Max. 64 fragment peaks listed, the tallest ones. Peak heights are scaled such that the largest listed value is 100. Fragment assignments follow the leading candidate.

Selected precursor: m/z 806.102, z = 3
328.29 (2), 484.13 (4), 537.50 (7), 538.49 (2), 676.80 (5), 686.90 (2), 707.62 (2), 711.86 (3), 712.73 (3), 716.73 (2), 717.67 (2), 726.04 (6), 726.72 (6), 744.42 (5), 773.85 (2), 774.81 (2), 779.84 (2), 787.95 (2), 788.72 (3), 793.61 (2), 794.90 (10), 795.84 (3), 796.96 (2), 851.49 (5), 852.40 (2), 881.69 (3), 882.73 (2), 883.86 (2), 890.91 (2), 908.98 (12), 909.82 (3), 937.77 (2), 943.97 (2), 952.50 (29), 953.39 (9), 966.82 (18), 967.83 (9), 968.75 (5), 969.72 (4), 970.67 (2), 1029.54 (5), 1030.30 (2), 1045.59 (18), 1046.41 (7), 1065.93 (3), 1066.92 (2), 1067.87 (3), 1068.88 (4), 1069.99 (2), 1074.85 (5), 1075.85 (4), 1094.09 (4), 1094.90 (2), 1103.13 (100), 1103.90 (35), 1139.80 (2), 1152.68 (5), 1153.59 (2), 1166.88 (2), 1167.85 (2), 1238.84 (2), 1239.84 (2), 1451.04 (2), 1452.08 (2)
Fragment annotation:
- y10, 966.82
- y16²⁺, 794.90
- y18²⁺, 908.98
- y19²⁺, 952.50
- b13²⁺, 726.04
- y10+i, 967.83
Assignment: IVDWSDITNAHVVPGPGIIDGLK [highly likely, 90%]
PTMs: none; Calculated monoisotopic mass: 2415.2798 Da; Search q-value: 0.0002

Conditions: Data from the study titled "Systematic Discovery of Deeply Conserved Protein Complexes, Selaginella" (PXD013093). The sample originates from Selaginella moellendorffii. The sample: run type: fraction series; material: green tissue; extract: native protein extract, size exclusion chromatography; fraction: SEC fraction 23. Proteins were cut into peptides with trypsin. Instrument: Orbitrap Fusion Lumos. Expect fragment mass errors of up to 0.5 m/z.